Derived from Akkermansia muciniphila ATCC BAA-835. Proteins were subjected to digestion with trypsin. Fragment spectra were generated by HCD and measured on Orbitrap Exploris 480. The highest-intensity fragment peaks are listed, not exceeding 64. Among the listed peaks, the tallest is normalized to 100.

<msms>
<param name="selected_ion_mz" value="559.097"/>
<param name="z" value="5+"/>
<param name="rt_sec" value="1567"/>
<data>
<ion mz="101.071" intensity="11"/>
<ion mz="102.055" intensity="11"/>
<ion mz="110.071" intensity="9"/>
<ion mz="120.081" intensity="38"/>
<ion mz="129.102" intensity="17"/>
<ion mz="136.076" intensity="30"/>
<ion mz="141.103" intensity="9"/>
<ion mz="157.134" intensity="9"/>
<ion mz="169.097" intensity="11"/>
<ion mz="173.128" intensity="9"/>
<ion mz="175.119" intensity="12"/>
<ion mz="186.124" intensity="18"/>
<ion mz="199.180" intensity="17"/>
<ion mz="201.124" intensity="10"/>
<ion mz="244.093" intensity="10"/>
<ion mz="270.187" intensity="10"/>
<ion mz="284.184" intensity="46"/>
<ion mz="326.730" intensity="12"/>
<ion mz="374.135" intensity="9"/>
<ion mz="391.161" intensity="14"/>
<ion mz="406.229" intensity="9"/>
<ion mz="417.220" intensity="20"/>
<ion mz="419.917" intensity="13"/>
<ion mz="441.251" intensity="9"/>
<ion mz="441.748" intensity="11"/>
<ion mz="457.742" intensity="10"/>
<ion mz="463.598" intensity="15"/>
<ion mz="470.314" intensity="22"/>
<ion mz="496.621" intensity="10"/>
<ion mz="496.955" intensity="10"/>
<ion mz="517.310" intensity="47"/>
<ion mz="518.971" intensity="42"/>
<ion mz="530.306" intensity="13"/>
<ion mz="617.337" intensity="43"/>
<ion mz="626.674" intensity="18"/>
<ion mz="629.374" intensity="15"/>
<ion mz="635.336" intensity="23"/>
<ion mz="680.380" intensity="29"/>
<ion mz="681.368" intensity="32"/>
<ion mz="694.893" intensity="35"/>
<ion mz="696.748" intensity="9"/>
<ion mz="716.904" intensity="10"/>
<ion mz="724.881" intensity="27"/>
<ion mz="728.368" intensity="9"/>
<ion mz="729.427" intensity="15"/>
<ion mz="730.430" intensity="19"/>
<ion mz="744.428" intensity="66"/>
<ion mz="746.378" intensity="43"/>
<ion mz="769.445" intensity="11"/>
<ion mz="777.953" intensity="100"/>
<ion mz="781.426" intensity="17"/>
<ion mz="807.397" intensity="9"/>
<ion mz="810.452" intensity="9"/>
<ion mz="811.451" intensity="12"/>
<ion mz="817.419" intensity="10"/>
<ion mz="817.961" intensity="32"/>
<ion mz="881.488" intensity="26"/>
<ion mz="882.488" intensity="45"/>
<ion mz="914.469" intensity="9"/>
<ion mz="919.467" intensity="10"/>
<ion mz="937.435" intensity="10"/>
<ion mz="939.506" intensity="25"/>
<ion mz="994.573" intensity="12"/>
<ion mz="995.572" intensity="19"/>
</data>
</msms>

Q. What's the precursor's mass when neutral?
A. Taking the proton mass 1.00728 off the m/z and then multiplying by 5 gives 2790.449 Da.

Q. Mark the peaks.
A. 101.071 [Imm-Q], 102.055 [Imm-E], 110.071 [Imm-H], 120.081 [Imm-F], 175.119 [y1], 391.161 [internal-FQD], 417.220 [y3], 419.917 [b10+++], 457.742 [y8++], 463.598 [b11+++], 496.621 [b12+++], 496.955 [b12+++ iso1], 530.306 [y4], 617.337 [y5], 626.674 [b15+++], 629.374 [b10++], 694.893 [b11++], 728.368 [y6-H2O], 744.428 [b12++], 746.378 [y6], 817.419 [y7], 817.961 [b13++], 914.469 [y8], 939.506 [b15++]

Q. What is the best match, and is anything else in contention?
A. KMRPLRPHIQMVFQDPAESLNQR
How sure: near certain
Alternative assignments: none
Probably mixed in: IEARPTAAALYGTALR, 3+, precursor 558.65. Ions: 517.310 [y5], 810.452 [b8], 881.488 [b9], 994.573 [b10]